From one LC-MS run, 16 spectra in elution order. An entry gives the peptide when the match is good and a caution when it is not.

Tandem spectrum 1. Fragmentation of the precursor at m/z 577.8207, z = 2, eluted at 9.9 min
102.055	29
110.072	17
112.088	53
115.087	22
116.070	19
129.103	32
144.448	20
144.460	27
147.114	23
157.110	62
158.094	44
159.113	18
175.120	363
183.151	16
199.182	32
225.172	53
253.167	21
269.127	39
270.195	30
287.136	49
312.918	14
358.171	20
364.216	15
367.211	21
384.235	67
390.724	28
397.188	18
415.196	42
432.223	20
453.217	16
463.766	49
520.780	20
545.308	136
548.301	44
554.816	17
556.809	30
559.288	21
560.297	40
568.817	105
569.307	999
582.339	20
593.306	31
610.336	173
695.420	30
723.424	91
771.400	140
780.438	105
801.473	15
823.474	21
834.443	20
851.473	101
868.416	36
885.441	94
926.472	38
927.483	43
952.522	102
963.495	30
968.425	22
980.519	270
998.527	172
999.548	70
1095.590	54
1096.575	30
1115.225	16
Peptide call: RLNPEIGAER
Assignment confidence: 0.99
Alternatives: -
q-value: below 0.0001
Protein's organism: Acididesulfobacillus acetoxydans
Annotation: 175.120 (y1); 432.223 (y4); 545.308 (y5); 771.400 (y7); 885.441 (y8); 998.527 (y9); 270.195 (b2); 384.235 (b3); 610.336 (b5); 723.424 (b6); 780.438 (b7); 390.724 (b7^2); 851.473 (b8); 980.519 (b9); 157.110 (y1-H2O); 158.094 (y1-NH3); 287.136 (y2-NH3); 358.171 (y3-NH3); 415.196 (y4-NH3); 868.416 (y8-NH3); 253.167 (b2-NH3); 367.211 (b3-NH3); 593.306 (b5-NH3); 834.443 (b8-NH3); 963.495 (b9-NH3); 582.339 (a5); 695.420 (a6); 952.522 (a9); 568.817 (p-H2O^2); 569.307 (p-NH3^2); 102.055 (immonium E); 112.088 (immonium R-NH3)

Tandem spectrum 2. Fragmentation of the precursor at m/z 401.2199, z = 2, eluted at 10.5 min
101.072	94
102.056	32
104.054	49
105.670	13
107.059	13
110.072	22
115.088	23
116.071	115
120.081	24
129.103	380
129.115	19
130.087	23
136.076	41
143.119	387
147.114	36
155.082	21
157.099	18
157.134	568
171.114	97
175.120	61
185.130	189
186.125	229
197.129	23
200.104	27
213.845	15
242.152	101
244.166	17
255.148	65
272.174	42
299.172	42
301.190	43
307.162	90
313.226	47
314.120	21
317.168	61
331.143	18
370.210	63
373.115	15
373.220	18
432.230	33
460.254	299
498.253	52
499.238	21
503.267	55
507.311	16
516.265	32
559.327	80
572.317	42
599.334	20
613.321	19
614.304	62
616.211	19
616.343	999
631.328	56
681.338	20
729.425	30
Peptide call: GIQAMGKP
Assignment confidence: 0.99
Alternatives: -
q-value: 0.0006
Protein's organism: Acididesulfobacillus acetoxydans
Annotation: 116.071 (y1); 244.166 (y2); 301.190 (y3); 432.230 (y4); 503.267 (y5); 631.328 (y6); 171.114 (b2); 299.172 (b3); 370.210 (b4); 614.304 (y6-NH3); 143.119 (a2); 317.168 (int(MGK)); 331.143 (int(QAM)); 101.072 (immonium Q); 104.054 (immonium M)
Probable second peptide in the scan: ALGVSTPR (2+, m/z 400.74): 175.120 (y1); 185.130 (b2); 242.152 (b3); 272.174 (y2); 373.220 (y3); 460.254 (y4); 559.327 (y5); 616.343 (y6)

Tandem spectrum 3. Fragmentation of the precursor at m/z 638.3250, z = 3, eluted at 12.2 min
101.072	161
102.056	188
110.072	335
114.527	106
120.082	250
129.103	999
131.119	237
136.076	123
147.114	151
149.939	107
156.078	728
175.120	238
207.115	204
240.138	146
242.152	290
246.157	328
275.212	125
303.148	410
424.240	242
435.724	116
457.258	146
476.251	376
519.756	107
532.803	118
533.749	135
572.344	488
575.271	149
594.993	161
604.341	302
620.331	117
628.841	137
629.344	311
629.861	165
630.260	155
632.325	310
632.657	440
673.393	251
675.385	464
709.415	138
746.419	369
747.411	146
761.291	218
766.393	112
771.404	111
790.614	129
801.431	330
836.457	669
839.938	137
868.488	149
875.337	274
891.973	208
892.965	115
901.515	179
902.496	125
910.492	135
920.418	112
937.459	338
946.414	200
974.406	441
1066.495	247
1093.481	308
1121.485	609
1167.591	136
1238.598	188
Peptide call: AYFREVGNETAAKTEAR
Assignment confidence: 0.99
Alternatives: -
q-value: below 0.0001
Protein's organism: Acididesulfobacillus acetoxydans
Annotation: 175.120 (y1); 246.157 (y2); 476.251 (y4); 604.341 (y5); 675.385 (y6); 746.419 (y7); 424.240 (y8^2); 839.938 (y15^2); 766.393 (b6); 937.459 (b8); 1066.495 (b9); 533.749 (b9^2); 1238.598 (b11); 920.418 (b8-NH3); 575.271 (b10-H2O^2); 207.115 (a2); 632.325 (p-H2O^3); 632.657 (p-NH3^3); 102.056 (immonium E); 120.082 (immonium F); 136.076 (immonium Y)

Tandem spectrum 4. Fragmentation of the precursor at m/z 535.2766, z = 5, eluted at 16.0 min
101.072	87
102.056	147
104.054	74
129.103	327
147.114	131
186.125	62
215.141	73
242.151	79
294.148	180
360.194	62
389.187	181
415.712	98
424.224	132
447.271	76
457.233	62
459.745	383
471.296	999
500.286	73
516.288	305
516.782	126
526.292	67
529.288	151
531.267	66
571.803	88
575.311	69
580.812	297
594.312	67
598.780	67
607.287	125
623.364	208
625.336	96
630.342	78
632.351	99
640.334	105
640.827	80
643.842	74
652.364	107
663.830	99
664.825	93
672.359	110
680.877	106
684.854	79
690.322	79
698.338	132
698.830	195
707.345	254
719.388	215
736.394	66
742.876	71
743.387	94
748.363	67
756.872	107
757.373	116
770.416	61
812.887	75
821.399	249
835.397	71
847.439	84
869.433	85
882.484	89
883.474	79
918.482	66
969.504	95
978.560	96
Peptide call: NGRTETDGRPELSVEIAQSGQSGRK
Assignment confidence: 0.90
Alternatives: -
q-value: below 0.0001
Protein's organism: Acididesulfobacillus acetoxydans
Annotation: 147.114 (y1); 447.271 (y4); 632.351 (y6); 719.388 (y7); 360.194 (y7^2); 847.439 (y8); 424.224 (y8^2); 918.482 (y9); 459.745 (y9^2); 516.288 (y10^2); 580.812 (y11^2); 630.342 (y12^2); 607.287 (b11^2); 663.830 (b12^2); 707.345 (b13^2); 756.872 (b14^2); 821.399 (b15^2); 129.103 (y1-H2O); 415.712 (y8-NH3^2); 571.803 (y11-H2O^2); 598.780 (b11-NH3^2); 698.338 (b13-H2O^2); 698.830 (b13-NH3^2); 748.363 (b14-NH3^2); 812.887 (b15-NH3^2); 869.433 (b16-NH3^2); 526.292 (int(PELSV)); 101.072 (immonium Q); 102.056 (immonium E); 757.373 (b14^2 isotope)

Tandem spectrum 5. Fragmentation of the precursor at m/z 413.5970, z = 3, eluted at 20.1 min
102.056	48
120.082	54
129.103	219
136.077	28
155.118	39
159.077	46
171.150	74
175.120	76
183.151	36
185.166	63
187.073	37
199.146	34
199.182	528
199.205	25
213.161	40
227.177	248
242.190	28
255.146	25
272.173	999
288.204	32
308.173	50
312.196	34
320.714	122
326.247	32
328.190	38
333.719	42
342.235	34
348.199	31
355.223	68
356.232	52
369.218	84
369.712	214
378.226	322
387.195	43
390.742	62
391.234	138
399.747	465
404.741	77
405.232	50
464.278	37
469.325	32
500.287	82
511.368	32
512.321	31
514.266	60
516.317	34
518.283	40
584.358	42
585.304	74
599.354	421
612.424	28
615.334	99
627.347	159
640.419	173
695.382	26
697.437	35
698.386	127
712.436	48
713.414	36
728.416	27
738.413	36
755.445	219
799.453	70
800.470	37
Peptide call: VVIKALPLEEK
Assignment confidence: 0.90
Alternatives: -
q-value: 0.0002
Protein's organism: Acididesulfobacillus acetoxydans
Annotation: 518.283 (y4); 615.334 (y5); 308.173 (y5^2); 728.416 (y6); 799.453 (y7); 464.278 (y8^2); 199.146 (b2); 511.368 (b5); 129.103 (y1-H2O); 387.195 (y3-H2O); 171.150 (a2); 102.056 (immonium E)

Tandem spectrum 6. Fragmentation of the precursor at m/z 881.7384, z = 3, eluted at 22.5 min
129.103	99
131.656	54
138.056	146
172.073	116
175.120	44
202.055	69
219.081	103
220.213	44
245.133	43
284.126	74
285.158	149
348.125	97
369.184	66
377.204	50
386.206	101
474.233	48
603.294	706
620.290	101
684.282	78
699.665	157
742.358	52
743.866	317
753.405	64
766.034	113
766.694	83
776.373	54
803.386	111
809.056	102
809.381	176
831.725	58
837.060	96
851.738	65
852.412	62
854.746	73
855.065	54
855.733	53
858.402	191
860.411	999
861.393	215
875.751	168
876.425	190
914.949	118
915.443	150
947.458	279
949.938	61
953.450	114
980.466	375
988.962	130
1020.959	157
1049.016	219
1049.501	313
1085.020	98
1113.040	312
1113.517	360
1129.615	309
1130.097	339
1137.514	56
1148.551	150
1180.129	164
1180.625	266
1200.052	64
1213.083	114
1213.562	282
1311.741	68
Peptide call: AM[Oxidation]EAGAHMINDQWGLQRDPEMAR
Assignment confidence: 0.90
Alternatives: -
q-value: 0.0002
Protein's organism: Acididesulfobacillus acetoxydans
Annotation: 175.120 (y1); 377.204 (y3); 603.294 (y5); 743.866 (y12^2); 858.402 (y14^2); 914.949 (y15^2); 980.466 (y16^2); 1049.016 (y17^2); 1113.040 (y19^2); 1148.551 (y20^2); 766.034 (y20^3); 1213.083 (y21^2); 219.081 (b2); 348.125 (b3); 684.282 (b7); 1020.959 (b18^2); 284.126 (b3-CH4SO); 860.411 (p-CH4SO^3); 875.751 (p-H2O^3)

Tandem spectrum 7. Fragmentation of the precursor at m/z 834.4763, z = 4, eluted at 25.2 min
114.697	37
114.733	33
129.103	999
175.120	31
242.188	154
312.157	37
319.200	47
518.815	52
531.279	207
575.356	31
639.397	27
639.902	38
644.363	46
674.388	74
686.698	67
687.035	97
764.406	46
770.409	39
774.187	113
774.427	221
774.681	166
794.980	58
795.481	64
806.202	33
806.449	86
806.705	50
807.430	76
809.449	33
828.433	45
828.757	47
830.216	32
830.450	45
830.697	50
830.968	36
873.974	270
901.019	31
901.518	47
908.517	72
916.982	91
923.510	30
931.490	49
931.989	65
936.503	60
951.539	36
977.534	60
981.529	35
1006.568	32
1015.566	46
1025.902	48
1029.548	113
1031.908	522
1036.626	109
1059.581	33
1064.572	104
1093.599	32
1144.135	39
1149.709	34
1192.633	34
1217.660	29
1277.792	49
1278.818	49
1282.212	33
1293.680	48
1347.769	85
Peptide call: IKPLDDRVLVKPVDPVEKTQSGIYLPDTAK
Assignment confidence: 0.85
Alternatives: -
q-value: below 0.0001
Protein's organism: Acididesulfobacillus acetoxydans
Annotation: 319.200 (y3); 531.279 (y5); 644.363 (y6); 807.430 (y7); 977.534 (y9); 1064.572 (y10); 1192.633 (y11); 1293.680 (y12); 873.974 (y16^2); 931.490 (y17^2); 1029.548 (y19^2); 686.698 (y19^3); 1093.599 (y20^2); 923.510 (y25^3); 1031.908 (y28^3); 806.202 (y29^4); 242.188 (b2); 1149.709 (b10); 575.356 (b10^2); 1277.792 (b11); 639.397 (b11^2); 794.980 (b14^2); 129.103 (y1-H2O); 830.216 (p-NH3^4); 312.157 (int(PVD)); 639.902 (b11^2 isotope); 687.035 (y19^3 isotope); 795.481 (b14^2 isotope); 806.449 (y29^4 isotope); 806.705 (y29^4 2nd isotope); 931.989 (y17^2 isotope)

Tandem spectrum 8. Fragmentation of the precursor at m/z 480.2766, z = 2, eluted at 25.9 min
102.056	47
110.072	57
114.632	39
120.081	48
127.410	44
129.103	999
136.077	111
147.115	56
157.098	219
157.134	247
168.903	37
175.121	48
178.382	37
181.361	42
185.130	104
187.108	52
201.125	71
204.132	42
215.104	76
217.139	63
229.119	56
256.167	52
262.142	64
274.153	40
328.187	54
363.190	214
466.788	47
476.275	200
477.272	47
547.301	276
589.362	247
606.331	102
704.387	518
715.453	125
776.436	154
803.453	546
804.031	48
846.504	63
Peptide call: GVVDILTDK
Assignment confidence: 0.99
Alternatives: -
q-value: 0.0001
Protein's organism: Acididesulfobacillus acetoxydans
Annotation: 147.115 (y1); 262.142 (y2); 363.190 (y3); 476.275 (y4); 589.362 (y5); 704.387 (y6); 803.453 (y7); 157.098 (b2); 256.167 (b3); 129.103 (a2); 187.108 (int(VD-CO)); 201.125 (int(DI-CO)); 215.104 (int(VD)); 229.119 (int(DI)); 328.187 (int(VDI))

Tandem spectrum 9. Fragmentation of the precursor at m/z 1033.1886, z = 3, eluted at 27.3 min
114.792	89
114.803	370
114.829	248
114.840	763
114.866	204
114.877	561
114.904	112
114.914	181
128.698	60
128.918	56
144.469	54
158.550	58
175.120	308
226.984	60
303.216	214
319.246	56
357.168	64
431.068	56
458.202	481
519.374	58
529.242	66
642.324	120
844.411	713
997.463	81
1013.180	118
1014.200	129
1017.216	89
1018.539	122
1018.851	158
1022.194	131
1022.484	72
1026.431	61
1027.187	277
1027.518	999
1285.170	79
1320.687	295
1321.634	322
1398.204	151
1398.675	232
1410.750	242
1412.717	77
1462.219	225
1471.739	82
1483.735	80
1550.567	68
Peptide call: REGDALPVSAFSGREDGTFPLGTAAYEKR
Assignment confidence: 0.60
Alternatives: -
Annotation: 175.120 (y1); 303.216 (y2); 1410.750 (y13); 1285.170 (y24^2); 1320.687 (y25^2); 458.202 (b4); 529.242 (b5); 642.324 (b6); 844.411 (b16^2); 1462.219 (b28^2); 1398.204 (y27-NH3^2); 1027.187 (p-H2O^3); 1027.518 (p-NH3^3)

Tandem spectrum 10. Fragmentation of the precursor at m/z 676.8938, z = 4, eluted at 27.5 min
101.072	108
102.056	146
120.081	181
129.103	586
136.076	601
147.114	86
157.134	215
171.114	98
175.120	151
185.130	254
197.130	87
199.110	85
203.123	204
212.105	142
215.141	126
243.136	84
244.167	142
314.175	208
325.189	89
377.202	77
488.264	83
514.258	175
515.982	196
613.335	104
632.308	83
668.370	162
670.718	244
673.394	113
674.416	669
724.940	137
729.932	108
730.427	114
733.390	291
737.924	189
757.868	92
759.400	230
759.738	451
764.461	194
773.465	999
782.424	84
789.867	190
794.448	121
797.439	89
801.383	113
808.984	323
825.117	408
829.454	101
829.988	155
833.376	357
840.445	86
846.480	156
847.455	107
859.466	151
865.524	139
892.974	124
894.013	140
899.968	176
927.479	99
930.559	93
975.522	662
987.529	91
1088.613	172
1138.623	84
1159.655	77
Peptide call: KIFSQELEIAPTPLHNKGTVLQLK
Assignment confidence: 0.90
Alternatives: -
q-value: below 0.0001
Protein's organism: Acididesulfobacillus acetoxydans
Annotation: 147.114 (y1); 674.416 (y12^2); 724.940 (y13^2); 773.465 (y14^2); 515.982 (y14^3); 808.984 (y15^2); 865.524 (y16^2); 733.390 (b6); 846.480 (b7); 975.522 (b8); 488.264 (b8^2); 1088.613 (b9); 1159.655 (b10); 129.103 (y1-H2O); 764.461 (y14-H2O^2); 829.454 (b7-NH3); 314.175 (int(EIA)); 101.072 (immonium Q); 102.056 (immonium E); 120.081 (immonium F)

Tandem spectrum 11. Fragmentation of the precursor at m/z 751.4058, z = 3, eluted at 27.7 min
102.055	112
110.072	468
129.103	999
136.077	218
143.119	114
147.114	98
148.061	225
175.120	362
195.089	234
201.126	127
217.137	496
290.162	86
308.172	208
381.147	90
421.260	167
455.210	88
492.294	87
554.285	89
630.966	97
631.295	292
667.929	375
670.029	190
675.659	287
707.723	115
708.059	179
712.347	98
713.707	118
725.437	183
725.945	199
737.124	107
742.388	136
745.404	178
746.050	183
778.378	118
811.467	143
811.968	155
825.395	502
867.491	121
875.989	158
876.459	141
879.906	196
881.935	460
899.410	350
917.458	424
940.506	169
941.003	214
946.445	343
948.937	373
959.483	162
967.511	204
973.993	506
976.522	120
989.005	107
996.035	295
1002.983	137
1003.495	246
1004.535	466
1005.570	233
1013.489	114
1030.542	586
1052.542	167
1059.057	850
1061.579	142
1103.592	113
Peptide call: MLGAEEGDDLPPVLRQRLSR
Assignment confidence: 0.90
Alternatives: -
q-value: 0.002
Protein's organism: Acididesulfobacillus acetoxydans
Annotation: 175.120 (y1); 667.929 (y11^2); 725.437 (y12^2); 811.467 (y14^2); 875.989 (y15^2); 940.506 (y16^2); 1004.535 (y18^2); 670.029 (y18^3); 707.723 (y19^3); 996.035 (b18^2); 867.491 (y15-NH3^2); 967.511 (y17-NH3^2); 1030.542 (b19-H2O^2); 217.137 (a2); 745.404 (p-H2O^3); 102.055 (immonium E); 708.059 (y19^3 isotope); 725.945 (y12^2 isotope); 811.968 (y14^2 isotope); 941.003 (y16^2 isotope)

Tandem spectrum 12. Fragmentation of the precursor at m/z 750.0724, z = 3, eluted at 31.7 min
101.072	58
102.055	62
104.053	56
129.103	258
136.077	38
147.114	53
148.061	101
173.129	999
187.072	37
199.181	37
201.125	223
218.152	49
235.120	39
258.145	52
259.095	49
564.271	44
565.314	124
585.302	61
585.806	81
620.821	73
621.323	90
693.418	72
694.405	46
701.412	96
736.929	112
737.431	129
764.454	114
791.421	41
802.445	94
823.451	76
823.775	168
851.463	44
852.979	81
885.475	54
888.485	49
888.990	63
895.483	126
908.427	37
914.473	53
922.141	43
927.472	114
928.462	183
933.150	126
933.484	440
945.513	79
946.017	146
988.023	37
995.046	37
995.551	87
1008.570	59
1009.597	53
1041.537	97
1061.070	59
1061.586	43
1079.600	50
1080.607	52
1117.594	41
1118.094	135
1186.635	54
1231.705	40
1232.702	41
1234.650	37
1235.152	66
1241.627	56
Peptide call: LNGTRADEAIQALMAKGYRIG
Assignment confidence: 0.90
Alternatives: -
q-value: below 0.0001
Protein's organism: Acididesulfobacillus acetoxydans
Annotation: 565.314 (y5); 693.418 (y6); 764.454 (y7); 895.483 (y8); 1008.570 (y9); 1079.600 (y10); 928.462 (b9); 1041.537 (b10); 585.302 (b11^2); 620.821 (b12^2); 101.072 (immonium Q); 102.055 (immonium E); 104.053 (immonium M); 136.077 (immonium Y); 585.806 (b11^2 isotope); 621.323 (b12^2 isotope); 1080.607 (y10 isotope)

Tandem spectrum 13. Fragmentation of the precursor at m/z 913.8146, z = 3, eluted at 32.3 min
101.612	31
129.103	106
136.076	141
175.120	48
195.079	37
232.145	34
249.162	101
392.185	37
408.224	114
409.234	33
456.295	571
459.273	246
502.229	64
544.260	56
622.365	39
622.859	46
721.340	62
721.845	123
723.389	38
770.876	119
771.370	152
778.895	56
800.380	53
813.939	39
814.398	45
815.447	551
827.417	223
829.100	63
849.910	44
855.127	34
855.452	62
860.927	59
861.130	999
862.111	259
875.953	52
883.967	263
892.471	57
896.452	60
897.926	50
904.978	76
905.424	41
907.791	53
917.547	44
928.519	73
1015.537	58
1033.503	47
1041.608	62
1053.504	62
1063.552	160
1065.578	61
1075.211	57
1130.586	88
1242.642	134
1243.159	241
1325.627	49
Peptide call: ASPPQETSYRQPEQVLIPFDPALR
Assignment confidence: 0.90
Alternatives: -
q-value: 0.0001
Protein's organism: Acididesulfobacillus acetoxydans
Annotation: 175.120 (y1); 456.295 (y4); 815.447 (y7); 408.224 (y7^2); 928.519 (y8); 1041.608 (y9); 1065.578 (y18^2); 1242.642 (y21^2); 800.380 (b14^2); 849.910 (b15^2); 1325.627 (b12-NH3); 897.926 (b16-NH3^2); 907.791 (p-H2O^3); 136.076 (immonium Y)

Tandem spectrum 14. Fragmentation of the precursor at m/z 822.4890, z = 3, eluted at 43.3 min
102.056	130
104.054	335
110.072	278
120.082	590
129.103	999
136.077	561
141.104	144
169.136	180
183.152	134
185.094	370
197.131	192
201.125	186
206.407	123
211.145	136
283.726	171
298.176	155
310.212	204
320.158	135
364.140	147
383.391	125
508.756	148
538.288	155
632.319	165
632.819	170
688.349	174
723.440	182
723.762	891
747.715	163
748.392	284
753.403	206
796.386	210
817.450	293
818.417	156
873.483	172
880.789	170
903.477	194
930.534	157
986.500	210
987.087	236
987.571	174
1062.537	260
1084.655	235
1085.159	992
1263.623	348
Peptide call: SPIPVLLIKKLPQELIDTYER
Assignment confidence: 0.90
Alternatives: -
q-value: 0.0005
Protein's organism: Acididesulfobacillus acetoxydans
Annotation: 796.386 (y6); 1263.623 (y10); 632.319 (y10^2); 873.483 (y14^2); 1084.655 (y18^2); 185.094 (b2); 298.176 (b3); 102.056 (immonium E); 136.077 (immonium Y); 632.819 (y10^2 isotope)

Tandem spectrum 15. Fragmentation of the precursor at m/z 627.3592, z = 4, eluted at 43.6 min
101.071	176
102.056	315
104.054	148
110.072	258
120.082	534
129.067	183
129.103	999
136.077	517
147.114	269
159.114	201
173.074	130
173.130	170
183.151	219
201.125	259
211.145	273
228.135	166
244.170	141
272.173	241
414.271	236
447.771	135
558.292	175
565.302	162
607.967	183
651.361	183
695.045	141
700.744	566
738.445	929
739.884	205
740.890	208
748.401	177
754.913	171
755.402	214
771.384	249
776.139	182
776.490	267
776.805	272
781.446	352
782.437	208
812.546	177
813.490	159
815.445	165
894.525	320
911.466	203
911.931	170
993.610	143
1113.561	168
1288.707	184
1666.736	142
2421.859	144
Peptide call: GAVANLVEKVFQENIIMVHPAVK
Assignment confidence: 0.90
Alternatives: -
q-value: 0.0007
Protein's organism: Acididesulfobacillus acetoxydans
Annotation: 147.114 (y1); 159.114 (y3^2); 414.271 (y4); 781.446 (y7); 894.525 (y8); 447.771 (y8^2); 129.067 (b2); 228.135 (b3); 129.103 (y1-H2O); 754.913 (y13-NH3^2); 101.071 (a2); 102.056 (immonium E); 104.054 (immonium M); 110.072 (immonium H); 120.082 (immonium F)

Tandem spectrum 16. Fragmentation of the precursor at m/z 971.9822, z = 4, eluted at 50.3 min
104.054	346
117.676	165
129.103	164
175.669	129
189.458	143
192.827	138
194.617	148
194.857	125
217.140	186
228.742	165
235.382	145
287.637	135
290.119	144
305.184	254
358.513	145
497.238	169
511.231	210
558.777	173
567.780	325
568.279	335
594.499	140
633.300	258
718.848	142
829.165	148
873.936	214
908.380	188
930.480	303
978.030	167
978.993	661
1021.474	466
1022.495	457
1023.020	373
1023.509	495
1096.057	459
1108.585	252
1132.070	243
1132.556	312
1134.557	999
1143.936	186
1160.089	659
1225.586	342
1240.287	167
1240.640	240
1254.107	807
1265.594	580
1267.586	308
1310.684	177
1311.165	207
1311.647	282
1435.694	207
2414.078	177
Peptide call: MTSRETSDLLMIGMGAFSPLTGFMGKQDYESVVGTK
Assignment confidence: 0.90
Alternatives: -
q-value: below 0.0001
Protein's organism: Acididesulfobacillus acetoxydans
Annotation: 305.184 (y3); 1310.684 (y12); 873.936 (y16^2); 930.480 (y17^2); 978.993 (y18^2); 1022.495 (y19^2); 1096.057 (y20^2); 1160.089 (y22^2); 1225.586 (y23^2); 1254.107 (y24^2); 908.380 (b8); 1021.474 (b9); 511.231 (b9^2); 1134.557 (b10); 567.780 (b10^2); 1265.594 (b11); 633.300 (b11^2); 1435.694 (b13); 129.103 (y1-H2O); 558.777 (b10-H2O^2); 104.054 (immonium M); 568.279 (b10^2 isotope)

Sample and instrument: Taxonomy: Acididesulfobacillus acetoxydans. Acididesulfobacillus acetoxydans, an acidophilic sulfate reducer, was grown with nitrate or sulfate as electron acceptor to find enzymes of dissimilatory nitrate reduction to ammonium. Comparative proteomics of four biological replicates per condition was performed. The sample: strain: DSM 29876; material: cells; medium: anoxic basal medium with glycerol and yeast extract; time: mid-exponential phase; treatment: sulfate as electron acceptor (20 mM sulfate). Proteins were cut into peptides with trypsin. MS2 spectra: HCD, acquired on Orbitrap Exploris 480.